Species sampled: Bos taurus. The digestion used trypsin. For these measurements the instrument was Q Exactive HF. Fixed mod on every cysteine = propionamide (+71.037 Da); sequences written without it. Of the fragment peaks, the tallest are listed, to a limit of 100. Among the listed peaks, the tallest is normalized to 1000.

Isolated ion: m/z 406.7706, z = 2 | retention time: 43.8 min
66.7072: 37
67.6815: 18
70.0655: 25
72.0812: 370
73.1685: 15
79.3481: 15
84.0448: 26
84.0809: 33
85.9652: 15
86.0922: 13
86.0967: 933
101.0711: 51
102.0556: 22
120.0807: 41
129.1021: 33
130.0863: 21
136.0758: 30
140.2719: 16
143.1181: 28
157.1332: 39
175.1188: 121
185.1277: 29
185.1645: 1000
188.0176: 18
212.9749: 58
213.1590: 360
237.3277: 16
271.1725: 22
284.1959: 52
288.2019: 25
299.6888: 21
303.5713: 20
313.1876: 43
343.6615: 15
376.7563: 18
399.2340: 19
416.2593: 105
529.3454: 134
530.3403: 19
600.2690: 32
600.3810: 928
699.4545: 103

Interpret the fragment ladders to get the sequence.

Precursor at m/z 406.7706 and 2+, hence neutral mass 811.527 Da.

Start at 19.018 (water plus a proton) and follow the y series from the C-terminus:
y1 175.1188: +156.1010 = R
y2 288.2019: +113.0831 = L/I
y3 416.2593: +128.0574 = Q
y4 529.3454: +113.0861 = L/I
y5 600.3810: +71.0356 = A
y6 699.4545: +99.0735 = V
Mass difference, last y ion to MH+: 113.08 = L/I

b ladder as read from the N-terminus, with a proton (1.007) as the base:
b2 213.1590: +212.1517 = a mass that would fit L/I + V
b3 284.1959: +71.0369 = A

LVALQLR, calculated mass 811.528 Da, is the peptide that was matched. The mass differences alone cannot distinguish L from I.

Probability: 99%
Fragment assignments: {"imm. V": 72.0812, "imm. Q-NH3": 84.0448, "imm. L/I": 86.0967, "imm. Q": 101.0711, "internal AL-CO": 157.1332, "y1": 175.1188, "internal AL": 185.1277, "a2": 185.1645, "b2": 213.1590, "y2-NH3": 271.1725, "b3": 284.1959, "y2": 288.2019, "internal ALQ": 313.1876, "y3-NH3": 399.2340, "y3": 416.2593, "y4": 529.3454, "y5": 600.3810, "y6": 699.4545}